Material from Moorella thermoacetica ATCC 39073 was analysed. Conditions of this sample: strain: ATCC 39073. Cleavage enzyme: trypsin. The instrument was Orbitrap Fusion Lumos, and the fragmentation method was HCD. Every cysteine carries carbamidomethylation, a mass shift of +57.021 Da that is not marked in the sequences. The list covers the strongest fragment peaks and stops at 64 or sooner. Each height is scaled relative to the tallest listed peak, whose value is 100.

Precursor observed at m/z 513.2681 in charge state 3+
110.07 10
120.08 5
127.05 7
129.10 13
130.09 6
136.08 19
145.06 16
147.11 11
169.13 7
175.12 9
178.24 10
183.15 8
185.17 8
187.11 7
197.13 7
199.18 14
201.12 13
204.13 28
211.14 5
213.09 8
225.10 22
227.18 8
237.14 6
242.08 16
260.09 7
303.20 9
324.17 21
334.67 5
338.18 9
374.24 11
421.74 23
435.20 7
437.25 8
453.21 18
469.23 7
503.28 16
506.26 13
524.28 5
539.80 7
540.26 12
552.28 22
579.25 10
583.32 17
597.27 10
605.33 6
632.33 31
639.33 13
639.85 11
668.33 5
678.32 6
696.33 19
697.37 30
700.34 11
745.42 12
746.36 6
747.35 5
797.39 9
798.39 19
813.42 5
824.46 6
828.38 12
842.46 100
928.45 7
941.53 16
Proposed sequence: GSDISHVPLEEAVGK
Est. probability: 0.99
Formula: C66H108N18O24
Theoretical neutral mass: 1536.7784 Da
Matched intensity: 74%
Measured neutral mass: 1536.782 Da
Order not fixed by the main ion series: G1-S2
Matched peaks:
| m/z | ion |
|---|---|
| 147.11 | y1 |
| 204.13 | y2 |
| 303.20 | y3 |
| 374.24 | y4 |
| 503.28 | y5 |
| 632.33 | y6 |
| 745.42 | y7 |
| 842.46 | y8 |
| 421.74 | y8 2+ |
| 941.53 | y9 |
| 539.80 | y10 2+ |
| 583.32 | y11 2+ |
| 639.85 | y12 2+ |
| 697.37 | y13 2+ |
| 145.06 | b2 |
| 260.09 | b3 |
| 597.27 | b6 |
| 696.33 | b7 |
| 129.10 | y1-H2O |
| 130.09 | y1-NH3 |
| 187.11 | y2-NH3 |
| 824.46 | y8-H2O |
| 127.05 | b2-H2O |
| 242.08 | b3-H2O |
| 579.25 | b6-H2O |
| 678.32 | b7-H2O |
| 169.13 | int(VP-CO) |
| 183.15 | int(PL-CO) |
| 197.13 | int(VP) |
| 201.12 | int(IS) |
| 211.14 | int(PL) |
| 225.10 | int(SH) |
| 237.14 | int(HV) |
| 324.17 | int(SHV) |
| 338.18 | int(ISH) |
| 437.25 | int(ISHV) |
| 453.21 | int(DISH) |
| 469.23 | int(PLEE) |
| 540.26 | int(PLEEA) |
| 639.33 | int(PLEEAV) |
| 110.07 | imm. H |